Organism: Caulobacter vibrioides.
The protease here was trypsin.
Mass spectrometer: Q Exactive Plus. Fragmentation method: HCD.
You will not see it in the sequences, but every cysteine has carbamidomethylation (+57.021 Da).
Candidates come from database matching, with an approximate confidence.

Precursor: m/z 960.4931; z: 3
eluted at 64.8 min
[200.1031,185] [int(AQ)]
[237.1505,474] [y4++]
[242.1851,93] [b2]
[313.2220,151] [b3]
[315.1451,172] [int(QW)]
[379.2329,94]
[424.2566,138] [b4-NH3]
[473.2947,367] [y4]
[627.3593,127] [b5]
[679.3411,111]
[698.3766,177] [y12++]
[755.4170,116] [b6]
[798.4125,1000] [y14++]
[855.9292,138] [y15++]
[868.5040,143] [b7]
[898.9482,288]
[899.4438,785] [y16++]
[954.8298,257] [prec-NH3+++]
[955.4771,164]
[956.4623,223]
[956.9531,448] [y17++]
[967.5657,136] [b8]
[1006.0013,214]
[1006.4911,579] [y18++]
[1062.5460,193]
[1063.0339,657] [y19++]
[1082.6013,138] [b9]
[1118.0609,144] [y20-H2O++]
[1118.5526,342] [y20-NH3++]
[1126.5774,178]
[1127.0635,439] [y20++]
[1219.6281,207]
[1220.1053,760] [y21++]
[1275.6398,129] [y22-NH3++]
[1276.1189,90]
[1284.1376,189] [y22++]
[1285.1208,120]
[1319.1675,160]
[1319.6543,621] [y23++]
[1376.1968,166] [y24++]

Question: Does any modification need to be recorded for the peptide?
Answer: Yes, the peptide is modified: deamidation on N11.

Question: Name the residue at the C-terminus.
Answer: R (arginine).

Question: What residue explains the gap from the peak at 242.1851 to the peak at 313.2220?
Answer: The residue mass of alanine (A) is 71.0371, which matches the gap of 71.0369.

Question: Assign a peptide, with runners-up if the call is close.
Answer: {"KIAQWQLVDSN(+0.98)AEALSFFELDAARR": 0.99}

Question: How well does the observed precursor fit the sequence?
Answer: Error in ppm: -1.3 (calculated m/z 960.4944).

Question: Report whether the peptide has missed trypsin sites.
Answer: Count: 2. Location: after K1 and R24.

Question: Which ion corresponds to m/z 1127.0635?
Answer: The ion y20++ gives the peak at m/z 1127.0635; it corresponds to the last 20 residues (QLVDSNAEALSFFELDAARR), charge 2+.

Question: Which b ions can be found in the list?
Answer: b2, b3, b5, b6, b7, b8 and b9.